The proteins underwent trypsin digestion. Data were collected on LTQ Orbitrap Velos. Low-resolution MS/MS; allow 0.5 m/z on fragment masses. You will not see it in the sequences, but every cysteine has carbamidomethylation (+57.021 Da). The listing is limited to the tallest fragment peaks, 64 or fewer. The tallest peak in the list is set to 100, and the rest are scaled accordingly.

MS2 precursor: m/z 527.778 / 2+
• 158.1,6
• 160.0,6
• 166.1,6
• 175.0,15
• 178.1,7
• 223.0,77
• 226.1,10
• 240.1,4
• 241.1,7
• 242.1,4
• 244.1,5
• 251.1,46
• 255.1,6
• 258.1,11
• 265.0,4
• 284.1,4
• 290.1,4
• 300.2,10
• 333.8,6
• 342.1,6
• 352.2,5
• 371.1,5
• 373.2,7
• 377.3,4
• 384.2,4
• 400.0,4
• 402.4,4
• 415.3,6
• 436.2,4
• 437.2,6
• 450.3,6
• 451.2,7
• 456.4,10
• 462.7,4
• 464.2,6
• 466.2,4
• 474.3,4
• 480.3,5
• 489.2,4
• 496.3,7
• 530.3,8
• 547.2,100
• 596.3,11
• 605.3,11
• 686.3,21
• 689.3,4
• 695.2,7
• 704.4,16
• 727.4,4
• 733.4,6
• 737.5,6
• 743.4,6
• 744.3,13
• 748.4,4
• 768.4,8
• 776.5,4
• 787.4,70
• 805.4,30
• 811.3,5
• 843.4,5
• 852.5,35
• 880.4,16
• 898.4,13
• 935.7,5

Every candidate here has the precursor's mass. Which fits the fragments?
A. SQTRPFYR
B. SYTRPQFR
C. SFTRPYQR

Answer: B
The b and y ions that match come to 2 for A, 9 for B and 3 for C.

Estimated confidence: 98%
Marked peaks:
ion	m/z
y1	175.0
y3	450.3
y4	547.2
b2	251.1
b5	605.3
b6	733.4
b7	880.4
y1-NH3	158.1
y4-NH3	530.3
y5-NH3	686.3
y6-NH3	787.4
a2	223.0